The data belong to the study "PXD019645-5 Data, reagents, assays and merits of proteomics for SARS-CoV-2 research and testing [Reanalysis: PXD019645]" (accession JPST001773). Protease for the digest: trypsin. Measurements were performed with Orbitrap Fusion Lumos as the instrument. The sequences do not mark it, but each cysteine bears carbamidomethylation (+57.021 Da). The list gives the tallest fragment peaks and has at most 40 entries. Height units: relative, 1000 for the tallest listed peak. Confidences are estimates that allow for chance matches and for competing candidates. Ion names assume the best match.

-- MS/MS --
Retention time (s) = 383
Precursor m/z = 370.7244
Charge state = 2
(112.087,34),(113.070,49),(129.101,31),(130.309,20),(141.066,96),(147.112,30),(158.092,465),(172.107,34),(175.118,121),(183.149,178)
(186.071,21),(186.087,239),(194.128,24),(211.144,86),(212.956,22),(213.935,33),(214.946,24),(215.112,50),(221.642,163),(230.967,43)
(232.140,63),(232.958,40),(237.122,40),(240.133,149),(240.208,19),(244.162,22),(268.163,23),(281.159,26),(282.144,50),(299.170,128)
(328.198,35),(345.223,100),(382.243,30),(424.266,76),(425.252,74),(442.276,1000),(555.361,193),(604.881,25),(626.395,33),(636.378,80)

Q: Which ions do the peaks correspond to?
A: 175.118 (y1); 232.140 (y2); 345.223 (y3); 442.276 (y4); 221.642 (y4²⁺); 555.361 (y5); 626.395 (y6); 186.087 (b2); 299.170 (b3); 215.112 (y2-NH3); 328.198 (y3-NH3); 424.266 (y4-H2O); 425.252 (y4-NH3); 281.159 (b3-H2O); 282.144 (b3-NH3); 158.092 (a2); 183.149 (internal LP-CO); 211.144 (internal LP); 268.163 (internal PIG); 112.087 (Imm-R-NH3)

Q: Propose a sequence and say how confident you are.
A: NALPIGR
Certainty: 99%

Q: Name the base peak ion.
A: The peak at m/z 442.276 belongs to y4, i.e. the last 4 residues (PIGR), charge 1+.

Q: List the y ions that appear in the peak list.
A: y1, y2, y3, y4, y5 and y6.

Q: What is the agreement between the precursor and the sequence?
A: Theoretical m/z 370.7243; mass error +0.2 ppm.

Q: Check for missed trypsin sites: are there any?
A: There are none.